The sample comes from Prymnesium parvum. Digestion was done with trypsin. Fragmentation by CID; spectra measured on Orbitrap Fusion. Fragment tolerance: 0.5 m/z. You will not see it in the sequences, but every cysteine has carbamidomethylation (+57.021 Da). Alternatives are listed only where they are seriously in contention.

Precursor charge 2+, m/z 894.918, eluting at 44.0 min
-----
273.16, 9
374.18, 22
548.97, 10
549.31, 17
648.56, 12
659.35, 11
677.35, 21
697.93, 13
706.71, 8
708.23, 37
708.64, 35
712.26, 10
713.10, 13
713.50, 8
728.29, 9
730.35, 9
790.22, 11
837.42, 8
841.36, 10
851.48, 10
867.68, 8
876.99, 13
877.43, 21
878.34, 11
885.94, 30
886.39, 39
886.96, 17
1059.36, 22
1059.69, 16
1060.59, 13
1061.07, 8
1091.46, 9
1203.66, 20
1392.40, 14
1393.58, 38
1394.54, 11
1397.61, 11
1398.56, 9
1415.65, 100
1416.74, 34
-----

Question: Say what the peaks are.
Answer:
| m/z | ion |
|---|---|
| 273.16 | b3 |
| 374.18 | b4 |
| 549.31 | y5 |
| 659.35 | y6-H2O |
| 677.35 | y6 |
| 708.23 | y14++ |
| 712.26 | b8-H2O |
| 730.35 | b8 |
| 886.39 | parent-H2O++ |
| 1059.69 | y10 |
| 1060.59 | y10 M+1 |
| 1203.66 | y12 |
| 1397.61 | b15-NH3 |
| 1398.56 | b15-NH3 M+1 |
| 1415.65 | y14 |
| 1416.74 | y14 M+1 |

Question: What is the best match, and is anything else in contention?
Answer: NSATPDGSPTALQSSAER, 99%

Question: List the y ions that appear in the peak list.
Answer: y5, y6, y10, y12 and y14.

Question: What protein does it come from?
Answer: Centrosomal protein of 162 kDa (AB1Y20_022191, A0AB34JH83), residues 442 to 459.

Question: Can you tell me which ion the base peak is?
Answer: The ion observed at m/z 1415.65 is y14. It represents the last 14 residues (PDGSPTALQSSAER), charge 1+.

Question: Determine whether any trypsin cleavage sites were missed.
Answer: Missed cleavages: none.